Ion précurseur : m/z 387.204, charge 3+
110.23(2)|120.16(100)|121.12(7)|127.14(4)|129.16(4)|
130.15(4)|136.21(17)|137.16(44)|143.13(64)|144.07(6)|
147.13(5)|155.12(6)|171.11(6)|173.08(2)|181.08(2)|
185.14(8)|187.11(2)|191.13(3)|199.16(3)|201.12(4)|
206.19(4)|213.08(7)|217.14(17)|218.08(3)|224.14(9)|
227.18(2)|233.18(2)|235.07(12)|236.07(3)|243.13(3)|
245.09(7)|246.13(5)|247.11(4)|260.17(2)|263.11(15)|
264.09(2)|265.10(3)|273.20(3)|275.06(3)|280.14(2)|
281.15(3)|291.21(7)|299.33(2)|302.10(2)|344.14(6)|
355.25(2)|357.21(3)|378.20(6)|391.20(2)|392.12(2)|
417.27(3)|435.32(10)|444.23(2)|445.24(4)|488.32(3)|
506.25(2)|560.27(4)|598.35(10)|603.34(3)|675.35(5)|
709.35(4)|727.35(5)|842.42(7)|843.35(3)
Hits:
1. GLFDEYGSK[+8.0142]K[+8.0142] | confident, 99%
Modifications: a heavy SILAC label on K9 and a heavy SILAC label on K10
Observed mass: 1158.590 Da
Residues whose order the peaks leave open: G1-L2
Annotated peaks: 120.16 -> imm F, 136.21 -> imm Y, 137.16 -> y1-18, 143.13 -> a2, 155.12 -> y1, 171.11 -> b2, 217.14 -> b4^2+, 291.21 -> y2, 378.20 -> y3, 417.27 -> y4-18, 435.32 -> y4, 598.35 -> y5, 727.35 -> y6, 842.42 -> y7, 843.35 -> y7 isotope

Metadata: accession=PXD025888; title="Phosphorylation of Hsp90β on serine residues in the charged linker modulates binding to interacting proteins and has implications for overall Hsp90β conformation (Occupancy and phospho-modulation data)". The biological material was derived from Homo sapiens. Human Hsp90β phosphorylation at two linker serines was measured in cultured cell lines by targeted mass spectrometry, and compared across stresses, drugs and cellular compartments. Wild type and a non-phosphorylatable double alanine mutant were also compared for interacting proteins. Instrument used: Orbitrap Fusion. Low-resolution MS/MS; allow 0.5 m/z on fragment masses.